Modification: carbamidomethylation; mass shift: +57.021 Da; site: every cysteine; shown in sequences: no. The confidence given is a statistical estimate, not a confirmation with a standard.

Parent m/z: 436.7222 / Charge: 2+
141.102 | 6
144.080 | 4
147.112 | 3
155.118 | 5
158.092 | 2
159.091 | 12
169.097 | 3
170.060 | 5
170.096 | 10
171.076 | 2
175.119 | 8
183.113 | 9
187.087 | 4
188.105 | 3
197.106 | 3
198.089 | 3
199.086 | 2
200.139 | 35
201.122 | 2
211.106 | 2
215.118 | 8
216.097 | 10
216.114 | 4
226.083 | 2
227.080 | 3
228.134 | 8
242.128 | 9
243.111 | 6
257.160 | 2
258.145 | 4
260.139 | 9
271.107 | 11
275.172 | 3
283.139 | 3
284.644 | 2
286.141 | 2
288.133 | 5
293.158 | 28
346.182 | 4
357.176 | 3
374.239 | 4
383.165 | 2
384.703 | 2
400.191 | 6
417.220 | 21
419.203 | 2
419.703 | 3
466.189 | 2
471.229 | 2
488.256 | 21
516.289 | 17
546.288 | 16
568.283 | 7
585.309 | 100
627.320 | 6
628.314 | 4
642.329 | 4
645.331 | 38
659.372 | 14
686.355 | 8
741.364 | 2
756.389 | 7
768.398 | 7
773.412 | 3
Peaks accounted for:
175.119 y1+
417.220 y3+
488.256 y4+
585.309 y5+
293.158 y5++
686.355 y6+
288.133 b2+
158.092 y1-NH3+
400.191 y3-NH3+
471.229 y4-NH3+
568.283 y5-NH3+
284.644 y5-NH3++
260.139 a2+
141.102 int. PA-CO
169.097 int. PA
283.139 int. PAN
159.091 immonium W
Peptide: WTPANQR - confident, 99%
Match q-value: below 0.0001
Organism: Bdellovibrio bacteriovorus
Probable co-eluting peptide: NIEVAGNR, charge 2, m/z 436.73; its peaks: b2+ 228.134, y3+ 346.182, b3+ 357.176, y5+ 516.289, y6+ 645.331

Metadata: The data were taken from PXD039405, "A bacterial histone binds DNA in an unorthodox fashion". The study tests whether the histone-fold protein Bd0055 is an abundant chromatin component in the predatory bacterium Bdellovibrio bacteriovorus. Label-free proteomics was done on whole cell extracts of attack-phase cells and on sucrose-gradient fractions (soluble top fraction versus nucleoid fraction) to measure protein abundance and nucleoid enrichment. This deposit holds whole cell extract runs and top-fraction runs, each in duplicate. Conditions of this sample: organism: Bdellovibrio bacteriovorus; material: cells; extract: whole cell extract; method: Q Exactive, HCD, 120 min gradient. The peptides come from proteins digested with trypsin. Acquired with HCD fragmentation.